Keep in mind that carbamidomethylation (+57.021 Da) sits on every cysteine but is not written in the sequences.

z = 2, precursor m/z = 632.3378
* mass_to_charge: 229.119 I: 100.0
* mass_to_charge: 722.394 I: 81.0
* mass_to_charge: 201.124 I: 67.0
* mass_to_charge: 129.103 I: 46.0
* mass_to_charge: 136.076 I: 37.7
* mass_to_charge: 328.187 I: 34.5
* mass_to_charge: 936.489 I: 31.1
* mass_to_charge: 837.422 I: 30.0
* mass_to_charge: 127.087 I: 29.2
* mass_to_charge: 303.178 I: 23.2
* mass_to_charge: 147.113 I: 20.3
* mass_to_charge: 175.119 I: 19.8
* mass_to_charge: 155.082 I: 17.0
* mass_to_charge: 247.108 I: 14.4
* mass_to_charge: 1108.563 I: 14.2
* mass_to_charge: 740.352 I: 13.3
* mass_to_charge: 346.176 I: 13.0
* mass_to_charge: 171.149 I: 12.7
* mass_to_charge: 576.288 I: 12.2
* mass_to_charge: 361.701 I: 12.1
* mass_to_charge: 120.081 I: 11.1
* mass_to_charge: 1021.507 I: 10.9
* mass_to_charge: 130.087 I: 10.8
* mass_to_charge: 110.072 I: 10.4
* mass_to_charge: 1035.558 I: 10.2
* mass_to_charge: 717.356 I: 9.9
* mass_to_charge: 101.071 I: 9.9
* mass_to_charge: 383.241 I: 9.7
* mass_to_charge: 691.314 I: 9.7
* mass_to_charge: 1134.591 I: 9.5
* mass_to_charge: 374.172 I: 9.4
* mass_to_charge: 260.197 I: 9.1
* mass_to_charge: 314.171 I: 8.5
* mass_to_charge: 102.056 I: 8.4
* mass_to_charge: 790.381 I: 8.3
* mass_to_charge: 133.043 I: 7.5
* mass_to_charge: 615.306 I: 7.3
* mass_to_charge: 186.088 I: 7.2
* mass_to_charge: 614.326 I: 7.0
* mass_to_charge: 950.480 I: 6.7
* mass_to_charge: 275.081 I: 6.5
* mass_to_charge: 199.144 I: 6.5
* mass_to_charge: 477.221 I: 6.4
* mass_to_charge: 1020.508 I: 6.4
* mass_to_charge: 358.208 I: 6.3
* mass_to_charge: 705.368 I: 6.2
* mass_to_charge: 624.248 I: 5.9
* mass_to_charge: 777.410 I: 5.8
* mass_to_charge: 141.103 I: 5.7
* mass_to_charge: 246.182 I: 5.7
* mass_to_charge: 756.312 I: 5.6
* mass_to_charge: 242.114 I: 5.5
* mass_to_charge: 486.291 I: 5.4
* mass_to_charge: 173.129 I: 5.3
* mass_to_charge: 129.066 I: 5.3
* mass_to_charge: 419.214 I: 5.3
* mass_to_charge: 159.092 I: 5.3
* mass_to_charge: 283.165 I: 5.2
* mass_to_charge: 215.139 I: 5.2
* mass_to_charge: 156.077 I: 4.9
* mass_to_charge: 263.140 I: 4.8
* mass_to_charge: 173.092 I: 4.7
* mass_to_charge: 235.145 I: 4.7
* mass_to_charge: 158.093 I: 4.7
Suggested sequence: DLVVDPNQHVK
How sure: firm, 99%
Close rivals: n/a
Modified residues: none | Elemental formula: C55H90N16O18 | Mass error: -0.7 ppm | Explained intensity: 57% | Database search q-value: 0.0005 | Protein: Serine/threonine-protein phosphatase 2A 65 kDa regulatory subunit A alpha isoform-like (LOC116298252, A0A6P8IC47) | Residues: 332-342 | Neutral mass: 1262.661 Da | Residues the ladder does not order: D1-L2, P6-Q8
Fragment matches:
mz,ion
101.071,immonium Q
110.072,immonium H
129.103,y1-H2O
130.087,y1-NH3
147.113,y1
171.149,internal VV-CO
199.144,internal VV
201.124,a2
229.119,b2
246.182,y2
314.171,internal VVD
328.187,b3
361.701,y6(2+)
383.241,y3
419.214,y7(2+)
477.221,internal PNQH
576.288,internal PNQHV
705.368,y6-NH3
722.394,y6
837.422,y7
936.489,y8
1035.558,y9

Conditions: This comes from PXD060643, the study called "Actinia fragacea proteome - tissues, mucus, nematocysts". The sample derives from Actinia fragacea. The peptides result from digestion with trypsin. Spectra from Q Exactive HF, fragmentation method HCD.